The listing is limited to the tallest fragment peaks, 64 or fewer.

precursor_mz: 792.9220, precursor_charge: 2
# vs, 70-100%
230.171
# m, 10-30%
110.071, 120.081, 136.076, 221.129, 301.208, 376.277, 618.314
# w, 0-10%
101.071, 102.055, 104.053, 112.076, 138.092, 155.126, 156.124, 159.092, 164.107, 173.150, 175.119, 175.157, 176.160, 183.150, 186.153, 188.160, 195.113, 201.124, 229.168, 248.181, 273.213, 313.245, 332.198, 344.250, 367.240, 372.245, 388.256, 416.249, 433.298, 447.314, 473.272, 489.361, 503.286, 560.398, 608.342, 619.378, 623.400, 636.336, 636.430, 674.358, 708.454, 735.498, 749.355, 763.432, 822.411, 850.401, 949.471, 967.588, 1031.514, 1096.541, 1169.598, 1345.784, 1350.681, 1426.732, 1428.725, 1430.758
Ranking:
* [TMT6plex]-WGYWGSWGK[TMT6plex] - very high, 99%
Chemical formula: C73[13C]8H107N15[15N]2O16
Explained intensity: 41%
Backbone bonds with an ion: 7 of 8
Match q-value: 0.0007
Source protein: Protein FAM114A2 (FAM114A2, Q9NRY5)
Residues: 82-90
Measured neutral mass: 1583.829 Da
Stretches of unproven order: G5-S6
Explained peaks: imm Y (136.076), imm W (159.092), intact tag (230.171), y_1+ (376.277), a_1+ (388.256), b_1+ (416.249), y_2+ (433.298), b_2+ (473.272), a_3+ (608.342), y_3+ (619.378), b_3+ (636.336), y_5+ (763.432), b_4+ (822.411), y_8+ (1169.598)

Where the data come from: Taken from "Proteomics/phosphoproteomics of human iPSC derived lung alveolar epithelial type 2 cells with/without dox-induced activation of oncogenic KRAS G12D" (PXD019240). organism=Homo sapiens. Sample details: strain: iPSC line with NKX2-1 GFP and SFTPC tdTomato reporters; material: iPSC-derived alveolar epithelial type 2 cells; genotype: doxycycline-inducible KRAS G12D in AAVS1; extract: whole proteome; tmt mix: doxycycline vs vehicle. Cleavage enzyme: trypsin. Data acquired on Q Exactive HF-X. The software merged each recognised isotope cluster into one peak at charge 1.